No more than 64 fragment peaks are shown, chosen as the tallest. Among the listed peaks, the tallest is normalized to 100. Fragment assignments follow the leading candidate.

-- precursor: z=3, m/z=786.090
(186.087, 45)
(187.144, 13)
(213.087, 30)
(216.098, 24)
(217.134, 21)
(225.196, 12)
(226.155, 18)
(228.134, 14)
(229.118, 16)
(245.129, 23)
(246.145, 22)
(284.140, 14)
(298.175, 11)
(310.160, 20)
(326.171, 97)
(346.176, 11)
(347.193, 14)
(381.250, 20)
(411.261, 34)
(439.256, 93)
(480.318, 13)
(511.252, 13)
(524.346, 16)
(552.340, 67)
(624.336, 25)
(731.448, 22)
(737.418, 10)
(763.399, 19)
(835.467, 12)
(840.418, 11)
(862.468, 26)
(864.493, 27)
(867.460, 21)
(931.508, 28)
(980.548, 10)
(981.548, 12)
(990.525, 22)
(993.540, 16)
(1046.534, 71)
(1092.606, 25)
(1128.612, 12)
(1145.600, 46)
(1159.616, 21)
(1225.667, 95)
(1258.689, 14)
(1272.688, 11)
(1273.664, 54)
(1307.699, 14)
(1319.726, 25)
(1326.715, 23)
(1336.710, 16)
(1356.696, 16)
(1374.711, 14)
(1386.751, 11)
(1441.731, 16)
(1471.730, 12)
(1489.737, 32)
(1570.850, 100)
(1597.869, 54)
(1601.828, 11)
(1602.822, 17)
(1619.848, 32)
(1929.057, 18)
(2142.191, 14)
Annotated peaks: 246.145 y2 | 347.193 y3 | 1336.710 y12 | 1619.848 y14 | 186.087 b2 | 511.252 b5 | 624.336 b6 | 737.418 b7 | 228.134 y2-H2O | 229.118 y2-NH3 | 1601.828 y14-H2O | 1602.822 y14-NH3
Putative peptide: GQPDLIIPWPKPDPIDVQTNL
Estimated probability: 90%
Molecular formula: C109H170N26O32 | Calculated monoisotopic mass: 2355.2474 Da | Explained intensity: 14% | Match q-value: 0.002 | Precursor neutral mass: 2355.248 Da | Specificity: one end was not made by the enzyme | Order taken from the database: G1-Q2, P3-L5, P8-W9, P10-Q18, N20-L21

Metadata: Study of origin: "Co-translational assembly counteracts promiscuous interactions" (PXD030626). The sample derives from Saccharomyces cerevisiae. Sample conditions: material: affinity pull-down eluate. The protease here was trypsin. The measurements were made on Orbitrap Fusion Lumos. Fragment m/z values are singly charged equivalents where a charge could be assigned, and as recorded otherwise.